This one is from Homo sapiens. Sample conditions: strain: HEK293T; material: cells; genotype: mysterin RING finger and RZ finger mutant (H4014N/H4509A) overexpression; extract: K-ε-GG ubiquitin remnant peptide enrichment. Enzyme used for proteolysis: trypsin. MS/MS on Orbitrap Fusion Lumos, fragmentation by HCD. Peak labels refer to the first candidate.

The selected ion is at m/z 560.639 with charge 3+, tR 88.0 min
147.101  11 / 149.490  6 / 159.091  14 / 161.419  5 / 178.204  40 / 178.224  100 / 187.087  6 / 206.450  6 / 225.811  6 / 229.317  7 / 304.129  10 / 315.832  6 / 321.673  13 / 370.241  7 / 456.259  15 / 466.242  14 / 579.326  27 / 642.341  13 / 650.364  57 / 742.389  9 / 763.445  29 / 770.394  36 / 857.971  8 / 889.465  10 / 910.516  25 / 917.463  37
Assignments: {"y3": 466.242, "y4": 579.326, "y5": 650.364, "y6": 763.445, "y7": 910.516, "b4": 456.259, "b5": 642.341, "b5++": 321.673, "b6": 770.394, "b7": 917.463, "a7": 889.465, "W immonium": 159.091}
Best hit: RGEIWQFLALQYR, probability 99%
Modified residues: none; Elemental formula: C79H118N22O19; Calculated monoisotopic mass: 1678.8944 Da; Backbone bonds with an ion: 7 of 12; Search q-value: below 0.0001; Source protein: TBC1 domain family member 4 (TBC1D4, O60343); Residues: 924-936; Neutral mass: 1678.895 Da; Order taken from the database: R1-I4, Q11-R13